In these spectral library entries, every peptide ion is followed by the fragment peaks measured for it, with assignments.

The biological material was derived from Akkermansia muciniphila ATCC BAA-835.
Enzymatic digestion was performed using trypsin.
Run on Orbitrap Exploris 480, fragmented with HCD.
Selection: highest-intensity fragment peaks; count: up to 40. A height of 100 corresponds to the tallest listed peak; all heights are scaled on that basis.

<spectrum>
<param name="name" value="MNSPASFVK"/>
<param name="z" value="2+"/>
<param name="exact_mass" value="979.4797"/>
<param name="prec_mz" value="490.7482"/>
<mz_values>104.053 648.370 735.404 849.445 246.091 201.069 551.318 832.423 129.102 147.113 229.064 480.281 120.081 324.689 720.346 577.800 333.121 595.808 403.197 473.227 381.150 175.119 110.071 359.199 595.558 502.266 130.086 831.435 549.295 578.055 717.403 202.083 393.249 316.097 115.087 256.131 218.096 246.182 233.166 472.210</mz_values>
<intensity_values>100 95 84 58 49 25 25 24 24 23 22 22 19 19 17 16 16 14 13 13 13 13 13 13 11 11 10 10 10 10 10 10 9 9 8 8 8 8 8 7</intensity_values>
<ion>"M immonium" "y6" "y7" "y8" "b2" "" "y5" "y8-NH3" "y1-H2O" "y1" "b2-NH3" "y4" "F immonium" "y6++" "" "" "b3" "" "int(PASF)" "" "" "" "" "y7-H2O++" "" "int(PASFV)" "y1-NH3" "y8-H2O" "" "" "" "int(NS)" "y3" "b3-NH3" "" "int(SPA)" "a2" "y2" "" ""</ion>
</spectrum>
How sure: 0.99

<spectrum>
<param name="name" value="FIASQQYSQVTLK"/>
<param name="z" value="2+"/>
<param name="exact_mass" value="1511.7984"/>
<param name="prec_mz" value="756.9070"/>
<mz_values>233.165 1252.654 261.160 838.467 1181.615 966.526 120.081 675.406 361.245 332.197 1094.582 949.498 914.433 129.102 147.113 101.071 460.314 1077.560 538.790 1235.625 588.373 260.197 216.098 1027.518 300.129 175.119 419.229 1213.600 748.370 1164.586 892.421 1234.646 912.462 344.157 136.076 401.218 415.191 130.086 269.125 159.076</mz_values>
<intensity_values>100 71 51 43 41 35 33 32 20 17 15 14 13 11 11 11 10 9 8 7 7 6 6 6 6 5 5 5 4 4 4 4 4 4 4 4 4 4 4 4</intensity_values>
<ion>"a2" "y11" "b2" "y7" "y10" "y8" "F immonium" "y6" "y3" "b3" "y9" "y8-NH3" "" "y1-H2O" "y1" "Q immonium" "y4" "y9-NH3" "y9-H2O++" "" "y5" "y2" "int(SQ)" "" "" "" "b4" "" "" "y10-NH3" "" "y11-H2O" "" "int(SQQ)" "Y immonium" "b4-H2O" "int(ASQQ)" "y1-NH3" "" "int(AS)"</ion>
</spectrum>
How sure: 0.99

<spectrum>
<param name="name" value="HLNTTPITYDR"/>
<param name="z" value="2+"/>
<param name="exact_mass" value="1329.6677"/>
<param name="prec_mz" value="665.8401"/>
<mz_values>406.197 423.260 481.248 243.134 1080.533 260.197 251.150 110.071 480.245 129.102 147.113 223.156 519.276 333.175 552.302 1193.614 764.394 491.282 136.076 647.365 966.487 175.119 656.837 249.160 277.157 347.182 335.142 648.346 120.081 390.224 334.138 185.128 215.139 276.157 865.457 130.086 594.328 242.187 537.286 1063.515</mz_values>
<intensity_values>100 66 48 46 41 32 24 23 22 21 21 20 19 15 15 14 14 13 11 10 9 8 8 7 7 7 6 6 6 5 5 5 5 5 5 5 4 4 4 4</intensity_values>
<ion>"" "" "" "" "y9" "" "b2" "H immonium" "" "" "" "a2" "" "" "" "y10" "y6" "" "Y immonium" "" "y8" "y1" "precursor-H2O++" "" "" "b3-H2O" "" "" "" "" "" "" "" "" "" "" "" "" "" "y9-NH3"</ion>
</spectrum>
How sure: 0.99